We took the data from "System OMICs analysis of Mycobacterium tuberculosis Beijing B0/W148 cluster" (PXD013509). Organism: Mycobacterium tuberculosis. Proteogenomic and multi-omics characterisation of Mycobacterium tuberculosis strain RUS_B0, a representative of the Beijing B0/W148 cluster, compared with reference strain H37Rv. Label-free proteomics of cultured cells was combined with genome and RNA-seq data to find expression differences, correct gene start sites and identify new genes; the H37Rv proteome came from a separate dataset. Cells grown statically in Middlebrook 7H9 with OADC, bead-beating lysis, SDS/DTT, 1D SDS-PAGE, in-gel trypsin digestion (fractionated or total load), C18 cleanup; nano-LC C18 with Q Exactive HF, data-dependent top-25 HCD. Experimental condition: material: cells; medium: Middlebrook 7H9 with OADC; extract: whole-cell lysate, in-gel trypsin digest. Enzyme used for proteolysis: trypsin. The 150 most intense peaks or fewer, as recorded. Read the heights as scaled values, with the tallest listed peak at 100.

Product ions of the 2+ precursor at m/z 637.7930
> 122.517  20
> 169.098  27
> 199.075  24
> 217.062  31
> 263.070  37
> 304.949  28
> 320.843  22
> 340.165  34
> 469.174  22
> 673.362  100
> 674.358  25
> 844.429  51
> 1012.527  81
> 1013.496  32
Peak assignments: int(PA) at 169.098; b(2) at 263.070; y(7) at 673.362; y(9) at 844.429; y(11) at 1012.527
Best match: M[Oxidation]DPAGNPATGTAR 90%
Precursor mass error: -0.5 ppm
Bond coverage: 3 of 12
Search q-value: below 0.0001
Protein match: Pyridoxal 5'-phosphate synthase subunit PdxS (pdxS, P9WII9)
Taxon: Mycobacterium tuberculosis
Neutral mass: 1273.571 Da
Residues whose order the peaks leave open: M1-D2, P3-A4, G5-N6, P7-R13